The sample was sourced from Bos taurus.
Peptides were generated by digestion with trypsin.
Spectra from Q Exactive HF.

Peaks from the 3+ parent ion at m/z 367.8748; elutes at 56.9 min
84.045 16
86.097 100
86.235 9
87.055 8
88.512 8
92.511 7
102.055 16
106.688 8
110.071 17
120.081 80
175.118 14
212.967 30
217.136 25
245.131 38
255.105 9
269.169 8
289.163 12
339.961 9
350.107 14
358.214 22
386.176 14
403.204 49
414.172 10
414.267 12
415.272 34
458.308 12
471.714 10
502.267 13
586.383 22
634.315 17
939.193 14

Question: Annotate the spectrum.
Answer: y1 +R = 175.118, y2 +N = 289.163, y3 +N = 403.204, y4 +V = 502.267, b2 +MI = 245.131, b3 +L = 358.214, y3-NH3 = 386.176, a2 = 217.136, immonium E-H2O = 84.045, immonium L/I = 86.097, immonium N = 87.055, immonium E = 102.055

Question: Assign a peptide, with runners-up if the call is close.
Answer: MILLEVNNR
How sure: 0.99

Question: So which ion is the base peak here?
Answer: m/z 86.097: immonium L/I, the immonium ion of leucine or isoleucine.

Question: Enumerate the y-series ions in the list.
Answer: y1, y2, y3 and y4.

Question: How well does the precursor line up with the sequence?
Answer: The error is +1.2 ppm relative to the theoretical m/z of 367.8743.

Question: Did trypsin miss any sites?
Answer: No, none.